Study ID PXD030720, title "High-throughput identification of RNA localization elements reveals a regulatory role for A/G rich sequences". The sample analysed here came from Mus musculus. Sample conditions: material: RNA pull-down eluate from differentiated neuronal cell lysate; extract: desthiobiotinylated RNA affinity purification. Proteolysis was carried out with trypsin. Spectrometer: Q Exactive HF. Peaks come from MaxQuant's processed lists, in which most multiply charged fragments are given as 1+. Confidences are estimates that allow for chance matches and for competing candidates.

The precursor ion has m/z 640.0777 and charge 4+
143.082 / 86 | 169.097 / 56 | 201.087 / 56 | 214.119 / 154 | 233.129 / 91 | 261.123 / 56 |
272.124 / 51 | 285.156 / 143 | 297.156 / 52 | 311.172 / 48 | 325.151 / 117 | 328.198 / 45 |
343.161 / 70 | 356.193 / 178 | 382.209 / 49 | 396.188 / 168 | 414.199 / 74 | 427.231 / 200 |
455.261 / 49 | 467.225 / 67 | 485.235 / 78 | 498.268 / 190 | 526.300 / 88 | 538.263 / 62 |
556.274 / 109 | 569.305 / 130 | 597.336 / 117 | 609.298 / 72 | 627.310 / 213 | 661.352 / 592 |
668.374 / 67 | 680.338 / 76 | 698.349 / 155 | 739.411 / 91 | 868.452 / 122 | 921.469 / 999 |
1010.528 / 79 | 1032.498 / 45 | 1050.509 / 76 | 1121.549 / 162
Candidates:
  EAAAAAAAAVAAAAAAAAAAEPYPASGTTK - 90%
PTMs: none
Elemental formula: C110H177N31O39
Calculated mass: 2556.2820 Da
Error: -0.1 ppm
Bonds covered: 14 of 29
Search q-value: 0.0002
Protein: RNA demethylase ALKBH5 (Alkbh5, Q3TSG4)
Location: 29-58
Taxon: Mus musculus
Observed mass: 2556.282 Da
Assignments:
- internal AA, 143.082
- internal PA, 169.097
- b2, 201.087
- internal AAA, 214.119
- internal PY-CO, 233.129
- internal PY, 261.123
- b3, 272.124
- internal AAAA, 285.156
- b4-H2O, 325.151
- b4, 343.161
- b5-H2O, 396.188
- b5, 414.199
- b6-H2O, 467.225
- b6, 485.235
- b7-H2O, 538.263
- b7, 556.274
- b8-H2O, 609.298
- b8, 627.310
- y7, 661.352
- b9-H2O, 680.338
- b9, 698.349
- b11, 868.452
- y9, 921.469
- b13, 1010.528
- y10-H2O, 1032.498
- y10, 1050.509
- y11, 1121.549